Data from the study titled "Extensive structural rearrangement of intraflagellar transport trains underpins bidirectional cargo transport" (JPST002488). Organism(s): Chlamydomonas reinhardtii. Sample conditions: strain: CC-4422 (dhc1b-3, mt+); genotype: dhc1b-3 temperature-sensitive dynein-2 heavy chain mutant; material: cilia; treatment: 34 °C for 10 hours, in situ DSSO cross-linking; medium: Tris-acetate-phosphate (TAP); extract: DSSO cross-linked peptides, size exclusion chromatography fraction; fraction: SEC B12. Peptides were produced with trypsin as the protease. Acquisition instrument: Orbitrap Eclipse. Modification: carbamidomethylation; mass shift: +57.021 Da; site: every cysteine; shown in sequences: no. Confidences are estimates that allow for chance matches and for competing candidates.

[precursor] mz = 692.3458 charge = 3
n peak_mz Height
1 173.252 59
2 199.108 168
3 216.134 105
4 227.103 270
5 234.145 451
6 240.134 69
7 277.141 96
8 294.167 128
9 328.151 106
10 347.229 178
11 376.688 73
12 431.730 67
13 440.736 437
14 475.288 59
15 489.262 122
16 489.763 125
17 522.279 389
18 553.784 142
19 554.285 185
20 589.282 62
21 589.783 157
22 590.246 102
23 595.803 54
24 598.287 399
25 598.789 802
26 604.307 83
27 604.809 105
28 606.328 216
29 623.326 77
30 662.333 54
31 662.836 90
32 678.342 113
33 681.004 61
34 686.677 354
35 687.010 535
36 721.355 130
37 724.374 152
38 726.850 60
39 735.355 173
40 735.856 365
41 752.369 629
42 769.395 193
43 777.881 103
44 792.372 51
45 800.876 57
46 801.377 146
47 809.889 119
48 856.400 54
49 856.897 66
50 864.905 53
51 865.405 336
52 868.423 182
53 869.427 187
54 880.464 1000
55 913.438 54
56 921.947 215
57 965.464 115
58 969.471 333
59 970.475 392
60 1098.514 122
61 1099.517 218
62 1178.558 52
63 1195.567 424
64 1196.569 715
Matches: {"HRIDTEKPETFDMQLSK": 0.99}
Modifications: none | Formula: C89H143N25O30S | Matched intensity: 68% | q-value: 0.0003 | Protein's organism: Chlamydomonas reinhardtii | Precursor neutral mass: 2074.016 Da | Residues the ladder does not order: H1-R2, I3-D4, S16-K17
Fragment annotation:
234.145 y2+
347.229 y3+
475.288 y4+
606.328 y5+
721.355 y6+
868.423 y7+
969.471 y8+
1098.514 y9+
1195.567 y10+
598.287 y10++
662.333 y11++
726.850 y12++
294.167 b2+
522.279 b4+
623.326 b5+
752.369 b6+
376.688 b6++
880.464 b7+
440.736 b7++
489.262 b8++
553.784 b9++
604.307 b10++
735.355 b12++
800.876 b13++
864.905 b14++
216.134 y2-H2O+
589.282 y10-H2O++
277.141 b2-NH3+
431.730 b7-H2O++
724.374 a6+
686.677 parent-NH3+++
199.108 internal PE-CO
227.103 internal PE
328.151 internal PET
590.246 internal PETFD
489.763 b8++ isotope
554.285 b9++ isotope
604.809 b10++ isotope
687.010 parent-NH3+++ isotope
869.427 y7+ isotope
970.475 y8+ isotope